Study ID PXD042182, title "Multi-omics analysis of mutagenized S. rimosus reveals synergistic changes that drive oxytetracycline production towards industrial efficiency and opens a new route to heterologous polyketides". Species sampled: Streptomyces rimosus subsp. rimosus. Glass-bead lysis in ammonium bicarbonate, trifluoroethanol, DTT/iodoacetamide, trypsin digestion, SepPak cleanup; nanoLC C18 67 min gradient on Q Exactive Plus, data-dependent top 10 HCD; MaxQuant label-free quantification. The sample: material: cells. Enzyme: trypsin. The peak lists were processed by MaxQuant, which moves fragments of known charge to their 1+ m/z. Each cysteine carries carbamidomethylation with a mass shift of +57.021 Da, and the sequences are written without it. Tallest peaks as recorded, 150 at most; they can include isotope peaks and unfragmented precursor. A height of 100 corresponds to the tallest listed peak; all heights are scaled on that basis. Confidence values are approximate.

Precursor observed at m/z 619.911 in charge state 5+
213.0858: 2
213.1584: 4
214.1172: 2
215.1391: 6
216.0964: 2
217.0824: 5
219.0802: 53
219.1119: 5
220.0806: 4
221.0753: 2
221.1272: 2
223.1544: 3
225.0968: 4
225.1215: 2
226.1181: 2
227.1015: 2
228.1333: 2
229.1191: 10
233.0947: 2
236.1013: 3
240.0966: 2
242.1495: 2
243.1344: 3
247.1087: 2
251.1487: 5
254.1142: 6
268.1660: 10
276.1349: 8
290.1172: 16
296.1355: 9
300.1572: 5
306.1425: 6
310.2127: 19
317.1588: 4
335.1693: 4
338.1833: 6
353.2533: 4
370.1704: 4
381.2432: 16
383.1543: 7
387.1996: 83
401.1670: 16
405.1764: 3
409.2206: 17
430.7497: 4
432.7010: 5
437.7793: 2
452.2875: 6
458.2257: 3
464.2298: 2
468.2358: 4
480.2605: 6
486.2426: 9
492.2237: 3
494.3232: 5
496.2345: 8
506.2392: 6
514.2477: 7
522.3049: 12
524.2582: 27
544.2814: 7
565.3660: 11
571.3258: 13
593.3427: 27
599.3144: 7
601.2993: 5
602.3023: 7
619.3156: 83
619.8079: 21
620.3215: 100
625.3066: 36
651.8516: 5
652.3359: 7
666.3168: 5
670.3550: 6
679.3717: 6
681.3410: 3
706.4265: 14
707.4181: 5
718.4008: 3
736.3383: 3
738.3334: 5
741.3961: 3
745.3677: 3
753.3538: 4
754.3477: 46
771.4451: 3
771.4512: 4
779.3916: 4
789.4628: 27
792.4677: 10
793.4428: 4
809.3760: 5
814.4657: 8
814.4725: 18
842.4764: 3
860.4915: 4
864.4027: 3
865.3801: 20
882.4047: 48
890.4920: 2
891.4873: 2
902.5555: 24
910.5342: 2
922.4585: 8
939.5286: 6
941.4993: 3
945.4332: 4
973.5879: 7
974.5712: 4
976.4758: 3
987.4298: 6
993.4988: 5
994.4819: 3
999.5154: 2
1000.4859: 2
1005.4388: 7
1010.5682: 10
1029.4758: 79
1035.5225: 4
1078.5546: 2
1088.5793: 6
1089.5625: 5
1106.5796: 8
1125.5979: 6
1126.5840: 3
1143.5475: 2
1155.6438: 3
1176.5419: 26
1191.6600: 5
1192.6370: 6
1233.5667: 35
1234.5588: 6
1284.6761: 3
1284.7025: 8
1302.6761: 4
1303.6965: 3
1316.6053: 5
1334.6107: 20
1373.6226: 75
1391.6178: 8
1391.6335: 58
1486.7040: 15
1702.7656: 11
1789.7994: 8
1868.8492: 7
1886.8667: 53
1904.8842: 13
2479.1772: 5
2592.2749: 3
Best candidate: SMAPVLALASHIPSSEIGTGFFQETHPDR
Confidence: 0.99
Modified residues: none; Source protein: Pyruvate dehydrogenase (Ubiquinone) (poxB, A0ABY3YVT6); Protein positions: 92-120; Organism: Streptomyces rimosus; Observed mass: 3094.519 Da
Labelled peaks: 387.20 y3 | 524.26 y4 | 625.31 y5 | 754.35 y6 | 882.40 y7 | 1029.48 y8 | 1176.54 y9 | 1233.57 y10 | 1334.61 y11 | 1391.63 y12 | 1904.88 y17 | 219.08 b2 | 290.12 b3 | 486.24 b5 | 670.36 b7 | 1191.66 b12 | 370.17 y3-17 | 736.34 y6-18 | 864.40 y7-18 | 865.38 y7-17 | 432.70 y7-18^2 | 1316.61 y11-18 | 1373.62 y12-18 | 1486.70 y13-18 | 1789.80 y16-18 | 1886.87 y17-18 | 1000.49 y18-18^2 | 2592.27 y24-18 | 679.37 b14-18^2 | 213.09 internal-PD | 213.16 internal-VL | 215.14 internal-EI-28 | 216.10 internal-GTG | 217.08 internal-SE | 223.15 internal-HI-28 | 225.10 internal-SH | 225.12 internal-EI-18 | 243.13 internal-EI | 251.15 internal-HI | 268.17 internal-APV | 276.13 internal-FQ | 296.14 internal-ASH | 300.16 internal-EIG | 306.14 internal-TGF | 310.21 internal-PVL | 338.18 internal-SHI | 401.17 internal-PSSE | 405.18 internal-FQE | 409.22 internal-LASH | 514.25 internal-PSSEI